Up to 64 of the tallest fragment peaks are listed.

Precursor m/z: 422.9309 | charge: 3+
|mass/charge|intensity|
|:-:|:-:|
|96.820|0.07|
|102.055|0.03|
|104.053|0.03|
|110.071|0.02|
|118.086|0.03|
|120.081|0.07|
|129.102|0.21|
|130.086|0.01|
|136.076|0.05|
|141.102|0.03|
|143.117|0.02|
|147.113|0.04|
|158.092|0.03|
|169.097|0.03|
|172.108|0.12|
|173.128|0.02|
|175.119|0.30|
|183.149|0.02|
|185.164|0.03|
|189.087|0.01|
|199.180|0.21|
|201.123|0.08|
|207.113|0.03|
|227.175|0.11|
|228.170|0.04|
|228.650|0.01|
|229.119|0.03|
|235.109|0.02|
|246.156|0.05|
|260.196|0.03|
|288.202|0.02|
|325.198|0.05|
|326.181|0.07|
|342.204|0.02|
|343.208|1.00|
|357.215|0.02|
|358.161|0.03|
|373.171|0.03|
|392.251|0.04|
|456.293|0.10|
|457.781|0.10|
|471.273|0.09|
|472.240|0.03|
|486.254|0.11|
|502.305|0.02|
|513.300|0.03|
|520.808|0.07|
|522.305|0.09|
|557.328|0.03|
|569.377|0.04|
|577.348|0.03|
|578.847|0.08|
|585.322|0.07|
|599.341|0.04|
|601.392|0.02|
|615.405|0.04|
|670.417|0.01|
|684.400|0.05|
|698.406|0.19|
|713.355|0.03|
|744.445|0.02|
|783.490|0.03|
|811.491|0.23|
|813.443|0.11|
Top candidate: LLVKEDIIPAR
Confidence: confident, 99%
Chemical formula: C58H103N15O16
Theoretical neutral mass: 1265.7707 Da
Precursor error: +0.1 ppm
Bonds covered: 10 of 10
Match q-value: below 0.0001
Precursor neutral mass: 1265.771 Da
Order taken from the database: none
Explained peaks: imm(E) (102.055), int PA-CO (141.102), y1-NH3 (158.092), int PA (169.097), y3 2+ (172.108), y1 (175.119), a2 (199.180), int DI-CO (201.123), b2 (227.175), int VK (228.170), y4 2+ (228.650), int DI (229.119), y2 (246.156), y3-H2O (325.198), y3-NH3 (326.181), int DII (342.204), y3 (343.208), int VKE (357.215), int EDI (358.161), int KED (373.171), y4 (456.293), y8 2+ (471.273), int VKED (472.240), int KEDI (486.254), y9 2+ (520.808), y5 (569.377), y10 2+ (577.348), a6 (670.417), y6 (684.400), b6 (698.406), b7 (811.491), y7 (813.443)

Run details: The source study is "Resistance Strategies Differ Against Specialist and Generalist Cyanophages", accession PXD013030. Proteins were digested with trypsin. Instrument: Q Exactive; fragmentation: HCD.